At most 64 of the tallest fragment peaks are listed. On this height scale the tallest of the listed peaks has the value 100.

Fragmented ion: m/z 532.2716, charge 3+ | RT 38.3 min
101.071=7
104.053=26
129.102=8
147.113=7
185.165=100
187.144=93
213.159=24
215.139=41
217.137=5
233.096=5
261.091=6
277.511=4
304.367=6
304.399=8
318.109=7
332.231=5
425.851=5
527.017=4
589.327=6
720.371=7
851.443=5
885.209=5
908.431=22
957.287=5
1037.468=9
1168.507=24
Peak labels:
m/z 101.071: Q immonium
m/z 104.053: M immonium
m/z 129.102: y1-H2O
m/z 147.113: y1
m/z 185.165: a2
m/z 187.144: internal IT-CO
m/z 213.159: b2
m/z 215.139: internal IT
m/z 233.096: internal ME-CO
m/z 261.091: internal ME
m/z 318.109: internal MEG
m/z 332.231: y3
m/z 589.327: y5
m/z 720.371: y6
m/z 908.431: y8
m/z 1037.468: y9
m/z 1168.507: y10
Call: VITLMEGMMEQGKK
Certainty: 0.99
Close rivals: n/a
Mods: none | Monoisotopic mass: 1593.7929 Da | Explained intensity: 89% | Order taken from the database: V1-I2, T3-L4, G7-M8, E10-Q11, G12-K13

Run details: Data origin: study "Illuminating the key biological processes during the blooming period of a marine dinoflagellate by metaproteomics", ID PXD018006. Derived from Prorocentrum donghaiense. The digest was prepared with trypsin. Measured on Q Exactive HF (HCD).